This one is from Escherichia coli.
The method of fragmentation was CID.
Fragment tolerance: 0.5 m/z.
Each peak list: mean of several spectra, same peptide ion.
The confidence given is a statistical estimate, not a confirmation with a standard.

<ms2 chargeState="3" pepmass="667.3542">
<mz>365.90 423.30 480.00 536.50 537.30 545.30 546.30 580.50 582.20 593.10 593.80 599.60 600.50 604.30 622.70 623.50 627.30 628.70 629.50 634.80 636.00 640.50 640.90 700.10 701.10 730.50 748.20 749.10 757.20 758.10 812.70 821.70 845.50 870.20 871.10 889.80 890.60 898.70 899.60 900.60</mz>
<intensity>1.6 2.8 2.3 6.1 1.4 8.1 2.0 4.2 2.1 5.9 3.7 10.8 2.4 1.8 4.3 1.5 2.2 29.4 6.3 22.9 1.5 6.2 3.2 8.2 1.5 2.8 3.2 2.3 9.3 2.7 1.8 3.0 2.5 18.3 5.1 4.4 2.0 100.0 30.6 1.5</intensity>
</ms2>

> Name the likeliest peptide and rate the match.
GM(+15.99)GPENTLILIDGKPVSSR
Confidence: 0.99
Could also be: none close

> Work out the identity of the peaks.
y8²⁺: 423.30
y9²⁺: 480.00
y10²⁺: 536.50
y5: 545.30
y5 M+1: 546.30
y11²⁺: 593.10
y17³⁺: 599.60
y13²⁺: 700.10
y7: 730.50
y14²⁺: 757.20
y15²⁺: 821.70
y8: 845.50
y16²⁺ or b17²⁺: 870.20
y17²⁺: 898.70